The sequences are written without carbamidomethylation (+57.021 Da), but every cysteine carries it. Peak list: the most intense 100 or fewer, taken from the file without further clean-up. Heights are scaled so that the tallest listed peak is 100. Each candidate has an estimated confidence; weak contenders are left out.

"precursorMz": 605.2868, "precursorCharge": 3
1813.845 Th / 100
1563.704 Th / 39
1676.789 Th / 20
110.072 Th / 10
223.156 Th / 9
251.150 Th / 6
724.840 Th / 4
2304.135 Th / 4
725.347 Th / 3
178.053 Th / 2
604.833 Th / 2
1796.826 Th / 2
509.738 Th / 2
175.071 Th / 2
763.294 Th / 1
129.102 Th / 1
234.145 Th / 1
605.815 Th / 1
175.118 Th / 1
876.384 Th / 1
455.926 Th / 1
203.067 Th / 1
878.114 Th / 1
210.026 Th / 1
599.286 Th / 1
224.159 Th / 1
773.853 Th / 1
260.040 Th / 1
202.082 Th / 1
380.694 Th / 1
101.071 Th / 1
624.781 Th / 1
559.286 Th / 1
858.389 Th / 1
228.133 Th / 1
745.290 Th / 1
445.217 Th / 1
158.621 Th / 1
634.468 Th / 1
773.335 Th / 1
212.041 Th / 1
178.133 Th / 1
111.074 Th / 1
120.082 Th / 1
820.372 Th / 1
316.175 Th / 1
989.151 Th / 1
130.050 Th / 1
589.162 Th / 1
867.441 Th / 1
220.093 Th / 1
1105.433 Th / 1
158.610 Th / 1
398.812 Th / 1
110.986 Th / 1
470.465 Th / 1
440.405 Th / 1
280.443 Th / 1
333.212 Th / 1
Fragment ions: 1813.845 = precursor | 1563.704 = y12 | 1676.789 = y13 | 110.072 = Imm-H | 223.156 = a2 | 251.150 = b2 | 724.840 = y11(2+) | 725.347 = y11(2+)+i | 509.738 = y7(2+) | 175.071 = int DS-CO | 175.118 = y1 | 203.067 = int DS | 599.286 = precursor-H2O(3+) | 224.159 = a2+i | 380.694 = y5(2+) | 624.781 = y9(2+) | 445.217 = y6(2+) | 111.074 = Imm-H+i | 820.372 = b13(2+) | 316.175 = y4(2+)
Peptide call: HIDSLTEEEENWRR
Confidence: very likely
Modifications: none; Elemental formula: C76H116N24O28; Calculated mass: 1812.8391 Da; Intensity explained: 87%; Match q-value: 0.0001; Protein: Probable phosphoglycerate mutase GpmB (gpmB, P0A7A3); Residues: 92-105; Measured neutral mass: 1812.839 Da; Residues whose order the peaks leave open: S4-L5, T6-E7, N11-R13

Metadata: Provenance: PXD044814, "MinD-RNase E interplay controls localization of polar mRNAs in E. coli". The sample originates from Escherichia coli. Recorded for this sample: strain: chi1488 (minicell-producing); material: minicells (cell poles); extract: anti-GFP pull-down of MS2-GFP-bound RNA, on-bead tryptic digest. The digest was prepared with trypsin. The instrument used was Q Exactive Plus. Fragment m/z values are singly charged equivalents where a charge could be assigned, and as recorded otherwise.